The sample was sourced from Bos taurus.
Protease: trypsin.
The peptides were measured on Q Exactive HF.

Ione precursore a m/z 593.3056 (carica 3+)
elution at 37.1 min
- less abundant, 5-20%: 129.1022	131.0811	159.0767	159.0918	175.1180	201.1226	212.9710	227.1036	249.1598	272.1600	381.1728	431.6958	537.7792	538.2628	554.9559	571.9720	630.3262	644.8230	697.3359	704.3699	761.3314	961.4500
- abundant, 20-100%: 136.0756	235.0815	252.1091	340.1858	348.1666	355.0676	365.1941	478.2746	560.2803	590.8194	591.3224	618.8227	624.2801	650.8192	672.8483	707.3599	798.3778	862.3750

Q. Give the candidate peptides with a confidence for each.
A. NHLLPEIVTHM(ox)QSSR, probability 0.99

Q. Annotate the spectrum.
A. 175.1180 is y1; 201.1226 is internal-VT; 227.1036 is internal-PE; 235.0815 is b2-NH3; 252.1091 is b2; 340.1858 is internal-LPE; 348.1666 is b3-NH3; 365.1941 is b3; 381.1728 is y6^2; 431.6958 is y7^2; 478.2746 is b4; 537.7792 is y9^2; 560.2803 is y5-CH4SO; 571.9720 is precursor-CH4SO^3; 618.8227 is y11-CH4SO^2; 624.2801 is y5; 650.8192 is y11^2; 697.3359 is y6-CH4SO; 704.3699 is b6; 707.3599 is y12^2; 761.3314 is y6; 862.3750 is y7; 961.4500 is y8

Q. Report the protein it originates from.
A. Cancer-related nucleoside-triphosphatase homolog (NTPCR, Q1LZ78), residues 175 to 189; the same sequence is also encoded elsewhere (other genes: 1).